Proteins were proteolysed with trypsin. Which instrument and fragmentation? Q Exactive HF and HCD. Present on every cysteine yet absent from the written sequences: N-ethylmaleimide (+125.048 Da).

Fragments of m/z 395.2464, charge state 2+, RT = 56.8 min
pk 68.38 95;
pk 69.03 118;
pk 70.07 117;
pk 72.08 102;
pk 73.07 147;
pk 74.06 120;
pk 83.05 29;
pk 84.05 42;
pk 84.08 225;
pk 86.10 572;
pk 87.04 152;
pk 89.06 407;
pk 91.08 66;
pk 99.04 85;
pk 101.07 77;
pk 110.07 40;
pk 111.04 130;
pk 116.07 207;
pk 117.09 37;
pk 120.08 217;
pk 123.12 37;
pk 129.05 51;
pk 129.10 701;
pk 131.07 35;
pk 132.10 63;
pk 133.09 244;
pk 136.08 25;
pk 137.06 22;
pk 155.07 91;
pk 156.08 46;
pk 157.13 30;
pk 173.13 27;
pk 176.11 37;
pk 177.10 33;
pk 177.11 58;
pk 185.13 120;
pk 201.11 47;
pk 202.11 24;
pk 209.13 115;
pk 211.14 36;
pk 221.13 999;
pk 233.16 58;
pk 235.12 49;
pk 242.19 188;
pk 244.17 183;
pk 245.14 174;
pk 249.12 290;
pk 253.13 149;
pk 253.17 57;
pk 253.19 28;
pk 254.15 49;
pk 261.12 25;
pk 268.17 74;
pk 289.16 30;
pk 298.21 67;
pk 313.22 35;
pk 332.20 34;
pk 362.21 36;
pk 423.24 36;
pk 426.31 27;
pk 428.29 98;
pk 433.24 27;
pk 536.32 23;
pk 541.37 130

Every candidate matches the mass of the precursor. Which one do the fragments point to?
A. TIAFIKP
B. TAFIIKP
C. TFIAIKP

The peptide is TFIAIKP (C). Ion matches (b and y): 3 for A, 3 for B and 7 for C.

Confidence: highly likely, 95%
Fragment annotation: {"imm P": 70.07, "a1": 74.06, "imm K-NH3": 84.08, "imm L/I": 86.10, "y1": 116.07, "imm F": 120.08, "a2": 221.13, "y2": 244.17, "b2": 249.12, "internal IAI": 298.21, "internal AIK": 313.22, "internal FIA": 332.20, "b3": 362.21, "internal IAIK": 426.31, "y4": 428.29, "b4": 433.24, "y5": 541.37}